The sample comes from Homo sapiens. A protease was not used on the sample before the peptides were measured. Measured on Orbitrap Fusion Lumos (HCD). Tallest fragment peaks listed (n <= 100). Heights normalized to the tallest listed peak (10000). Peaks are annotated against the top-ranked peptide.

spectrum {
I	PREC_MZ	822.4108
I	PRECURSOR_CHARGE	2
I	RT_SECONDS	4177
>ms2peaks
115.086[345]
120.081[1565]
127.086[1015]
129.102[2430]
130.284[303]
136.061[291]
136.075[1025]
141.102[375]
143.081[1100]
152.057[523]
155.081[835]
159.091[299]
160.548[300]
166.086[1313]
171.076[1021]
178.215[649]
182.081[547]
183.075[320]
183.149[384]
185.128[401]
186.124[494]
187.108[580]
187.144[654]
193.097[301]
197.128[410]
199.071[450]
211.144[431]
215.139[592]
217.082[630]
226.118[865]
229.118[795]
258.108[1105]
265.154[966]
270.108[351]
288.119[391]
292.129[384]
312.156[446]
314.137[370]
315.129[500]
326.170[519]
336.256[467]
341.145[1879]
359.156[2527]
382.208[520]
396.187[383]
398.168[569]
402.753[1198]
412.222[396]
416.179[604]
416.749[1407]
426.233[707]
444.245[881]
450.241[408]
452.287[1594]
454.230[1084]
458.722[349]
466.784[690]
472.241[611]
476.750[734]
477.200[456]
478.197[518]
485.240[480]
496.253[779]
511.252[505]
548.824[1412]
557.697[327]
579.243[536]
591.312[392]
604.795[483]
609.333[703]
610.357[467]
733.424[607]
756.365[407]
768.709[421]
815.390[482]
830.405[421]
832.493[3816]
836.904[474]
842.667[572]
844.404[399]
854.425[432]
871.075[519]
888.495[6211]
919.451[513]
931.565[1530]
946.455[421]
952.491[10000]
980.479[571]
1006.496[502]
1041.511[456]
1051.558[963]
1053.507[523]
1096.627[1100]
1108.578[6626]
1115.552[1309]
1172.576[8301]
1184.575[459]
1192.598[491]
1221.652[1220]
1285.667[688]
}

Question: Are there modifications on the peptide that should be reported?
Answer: The answer is yes: oxidation on M10.

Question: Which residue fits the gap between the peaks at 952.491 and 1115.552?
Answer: Gap of 163.061 observed, consistent with residue mass 163.063 for tyrosine (Y).

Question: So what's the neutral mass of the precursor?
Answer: It is 1642.807 Da, since (m/z − 1.00728) × 2 gives that value.

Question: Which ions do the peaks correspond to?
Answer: 182.081 [y1+ +Y] | 496.253 [y4+ +RSA] | 609.333 [y5+ +I] | 756.365 [y6+ +M(+15.99)] | 952.491 [y8+ +PV] | 476.750 [y8++] | 1115.552 [y9+ +Y] | 1172.576 [y10+ +G] | 1285.667 [y11+ +I] | 143.081 [b2+ +AA] | 258.108 [b3+ +D] | 359.156 [b4+ +T] | 472.241 [b5+ +I] | 888.495 [y8-CH4SO+] | 1051.558 [y9-CH4SO+] | 1108.578 [y10-CH4SO+] | 341.145 [b4-H2O+] | 454.230 [b5-H2O+] | 511.252 [b6-H2O+] | 115.086 [a2+] | 444.245 [a5+] | 270.108 [int. ADT-H2O] | 288.119 [int. ADT] | 136.075 [Y immonium]

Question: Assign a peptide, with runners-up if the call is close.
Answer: AADTIGYPVM(+15.99)IRSAY, probability 99%

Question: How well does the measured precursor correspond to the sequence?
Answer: Calculation gives m/z 822.4085, hence an error of +2.8 ppm.